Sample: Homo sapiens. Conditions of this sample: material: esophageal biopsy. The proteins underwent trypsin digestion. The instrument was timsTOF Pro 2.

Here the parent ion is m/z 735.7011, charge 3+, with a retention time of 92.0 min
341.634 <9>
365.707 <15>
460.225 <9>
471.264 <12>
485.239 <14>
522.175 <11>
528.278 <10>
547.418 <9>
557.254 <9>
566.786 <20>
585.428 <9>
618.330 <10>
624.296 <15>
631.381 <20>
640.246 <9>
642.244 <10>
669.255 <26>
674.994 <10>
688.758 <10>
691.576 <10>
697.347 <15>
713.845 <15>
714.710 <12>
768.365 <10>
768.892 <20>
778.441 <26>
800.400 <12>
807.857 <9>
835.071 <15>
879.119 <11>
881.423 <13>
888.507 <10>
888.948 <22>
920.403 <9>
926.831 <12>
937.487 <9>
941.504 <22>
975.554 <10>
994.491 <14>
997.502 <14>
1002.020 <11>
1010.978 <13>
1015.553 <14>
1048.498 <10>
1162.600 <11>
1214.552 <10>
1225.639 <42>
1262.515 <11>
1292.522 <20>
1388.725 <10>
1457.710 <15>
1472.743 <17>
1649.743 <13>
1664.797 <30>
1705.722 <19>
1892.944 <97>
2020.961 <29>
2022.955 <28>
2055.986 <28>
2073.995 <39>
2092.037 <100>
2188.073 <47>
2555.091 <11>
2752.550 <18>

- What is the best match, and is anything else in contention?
  #1 IAQDLEM(+15.99)YGINYFEIKNK (confidence 99%)

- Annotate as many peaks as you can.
  631.38  y5+
778.44  y6+
941.50  y7+
471.26  y7++
528.28  y8++
1225.64  y10+
1388.73  y11+
1664.80  y13+
1892.94  y15+
2020.96  y16+
1010.98  y16++
2092.04  y17+
2074.00  y17-H2O+